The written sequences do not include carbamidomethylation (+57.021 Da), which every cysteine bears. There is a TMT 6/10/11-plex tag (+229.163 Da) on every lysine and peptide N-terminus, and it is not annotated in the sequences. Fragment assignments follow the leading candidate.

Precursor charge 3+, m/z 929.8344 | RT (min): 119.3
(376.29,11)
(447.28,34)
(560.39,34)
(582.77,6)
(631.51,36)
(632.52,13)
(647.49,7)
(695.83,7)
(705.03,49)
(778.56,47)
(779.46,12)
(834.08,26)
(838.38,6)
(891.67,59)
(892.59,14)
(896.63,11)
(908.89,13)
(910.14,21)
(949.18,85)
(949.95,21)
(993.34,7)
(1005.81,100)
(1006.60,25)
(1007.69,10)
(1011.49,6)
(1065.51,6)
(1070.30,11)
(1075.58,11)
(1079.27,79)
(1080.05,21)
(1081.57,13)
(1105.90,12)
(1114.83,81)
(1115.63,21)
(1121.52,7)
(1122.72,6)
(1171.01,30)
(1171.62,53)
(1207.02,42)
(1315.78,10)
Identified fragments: y1 +K at 376.29, y2 +A at 447.28, y3 +I at 560.39, y4 +A at 631.51, y5 +F at 778.56, y7 +DL at 1006.60, y8 +D at 1121.52, b6 2+ at 582.77, b7 2+ +E at 647.49, b8 2+ +D at 705.03, b10 2+ +EE at 834.08, b12 2+ +DD at 949.18, b13 2+ +L at 1005.81, b14 2+ +F at 1079.27, b15 2+ +A at 1114.83, b16 2+ +I at 1171.01, b17 2+ +A at 1207.02, b14-H2O 2+ at 1070.30, y6 or b11 2+ at 891.67, b15-H2O 2+ or b15-NH3 2+ at 1105.90, y4 isotope at 632.52, y5 isotope at 779.46, y7 isotope at 1007.69
Top candidate: KTSLFEEDEEDDLFAIAK - 0.99
Error: -0.7 ppm
Share of listed intensity explained: 77%
Species: Homo sapiens
Neutral mass: 2786.481 Da

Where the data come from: Sample origin: Homo sapiens. Recorded for this sample: fraction: 5. The peptides result from digestion with trypsin. Peptides were fragmented with CID and the spectra were recorded on Orbitrap Fusion Lumos. MS2 resolution: low (0.5 m/z tolerance).